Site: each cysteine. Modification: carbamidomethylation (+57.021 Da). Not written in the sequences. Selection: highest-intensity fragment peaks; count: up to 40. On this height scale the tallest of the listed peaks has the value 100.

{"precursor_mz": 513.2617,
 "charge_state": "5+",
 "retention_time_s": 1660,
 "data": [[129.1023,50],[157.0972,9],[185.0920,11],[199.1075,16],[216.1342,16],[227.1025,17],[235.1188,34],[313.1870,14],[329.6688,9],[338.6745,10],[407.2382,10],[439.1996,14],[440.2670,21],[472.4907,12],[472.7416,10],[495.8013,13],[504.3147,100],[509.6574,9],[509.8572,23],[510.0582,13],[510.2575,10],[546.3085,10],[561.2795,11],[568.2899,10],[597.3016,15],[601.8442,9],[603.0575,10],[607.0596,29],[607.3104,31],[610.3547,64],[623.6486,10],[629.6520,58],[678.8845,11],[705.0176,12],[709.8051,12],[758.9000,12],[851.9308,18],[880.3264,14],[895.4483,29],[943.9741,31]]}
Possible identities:
#1 HPSKPEPSGECHPDLRLRGHQK (0.90)
Elemental formula: C108H172N38O33S | Theoretical neutral mass: 2561.2670 Da | Cleavages seen: 9 of 21 | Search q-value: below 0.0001 | Organism: Trichoplusia ni | Observed mass: 2561.272 Da
Peak assignments: 129.10 -> y1-H2O | 157.10 -> internal-PS-CO | 185.09 -> internal-PS | 199.11 -> internal-PE-CO | 216.13 -> internal-SK | 227.10 -> internal-PE | 235.12 -> b2 | 313.19 -> internal-PSK | 329.67 -> b6-H2O++ | 338.67 -> b6++ | 407.24 -> y10+++ | 495.80 -> y8-NH3++ | 504.31 -> y8++ | 509.66 -> parent-H2O^5 | 509.86 -> parent-NH3^5 | 510.06 -> parent-NH3^5 13C | 510.26 -> parent-NH3^5 13C2 | 568.29 -> y14+++ | 597.30 -> y15+++ | 601.84 -> y10-NH3++ | 610.35 -> y10++ | 629.65 -> y16+++ | 678.88 -> y11++ | 705.02 -> y18+++ | 758.90 -> y12++ | 851.93 -> y14++ | 895.45 -> y15++ | 943.97 -> y16++

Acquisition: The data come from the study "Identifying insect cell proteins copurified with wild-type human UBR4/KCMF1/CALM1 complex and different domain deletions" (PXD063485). Source species: Trichoplusia ni. The sample: strain: High Five cells; material: purified recombinant human UBR4/KCMF1/CALM1 complex with copurified insect proteins; extract: HisTrap affinity and size-exclusion purification. The digest was prepared with trypsin. Tandem mass spectra were obtained on Orbitrap Exploris 480 by means of HCD fragmentation.